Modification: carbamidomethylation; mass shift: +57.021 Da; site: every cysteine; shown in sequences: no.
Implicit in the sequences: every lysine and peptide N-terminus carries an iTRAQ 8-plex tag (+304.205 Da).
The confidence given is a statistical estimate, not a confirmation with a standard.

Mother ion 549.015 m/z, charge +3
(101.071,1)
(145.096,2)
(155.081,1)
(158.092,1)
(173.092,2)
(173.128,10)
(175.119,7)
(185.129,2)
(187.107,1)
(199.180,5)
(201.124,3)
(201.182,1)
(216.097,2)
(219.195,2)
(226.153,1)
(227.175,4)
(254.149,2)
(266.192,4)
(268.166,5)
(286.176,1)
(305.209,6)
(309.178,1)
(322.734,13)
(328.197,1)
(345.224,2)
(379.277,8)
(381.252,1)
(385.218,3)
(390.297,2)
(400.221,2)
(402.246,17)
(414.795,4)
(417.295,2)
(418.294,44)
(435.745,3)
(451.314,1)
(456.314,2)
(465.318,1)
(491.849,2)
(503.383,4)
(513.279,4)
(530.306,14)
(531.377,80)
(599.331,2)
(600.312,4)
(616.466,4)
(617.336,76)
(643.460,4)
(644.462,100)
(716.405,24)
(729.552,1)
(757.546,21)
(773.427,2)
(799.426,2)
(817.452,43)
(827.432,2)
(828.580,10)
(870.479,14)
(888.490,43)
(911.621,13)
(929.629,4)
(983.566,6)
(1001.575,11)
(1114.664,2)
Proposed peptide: LILIATVSQGGLR
P(correct): 99%
Other possibilities: -
Calculated mass: 1644.0241 Da
Matched intensity: 91%
Cleavages seen: 11 of 12
Taxon: Phaeodactylum tricornutum
Order not fixed by the main ion series: G11-L12
Explained peaks: 101.071 is Imm-Q; 145.096 is int. AT-CO; 155.081 is int. AT-H2O; 158.092 is y1-NH3; 173.092 is int. AT; 173.128 is int. TV-CO; 175.119 is y1; 185.129 is int. IA; 187.107 is int. VS; 199.180 is int. IL-CO; 201.124 is int. TV; 216.097 is int. SQ; 227.175 is int. IL; 268.166 is int. IAT-H2O; 286.176 is int. IAT; 309.178 is y6^2; 328.197 is y3-NH3; 345.224 is y3; 385.218 is y4-NH3; 390.297 is a1; 400.221 is y8-H2O^2; 402.246 is y4; 418.294 is b1; 435.745 is y9-H2O^2; 503.383 is a2; 513.279 is y5-NH3; 530.306 is y5; 531.377 is b2; 599.331 is y6-H2O; 600.312 is y6-NH3; 616.466 is a3; 617.336 is y6; 644.462 is b3; 716.405 is y7; 729.552 is a4; 757.546 is b4; 817.452 is y8; 828.580 is b5; 870.479 is y9-H2O; 888.490 is y9; 911.621 is b6-H2O; 929.629 is b6; 983.566 is y10-H2O; 1001.575 is y10; 1114.664 is y11

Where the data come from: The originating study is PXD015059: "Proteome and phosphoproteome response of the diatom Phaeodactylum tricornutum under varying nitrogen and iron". The sample under study is from Phaeodactylum tricornutum. Conditions of this sample: material: cells. Proteolytic enzyme: trypsin. Recorded on LTQ Orbitrap Velos.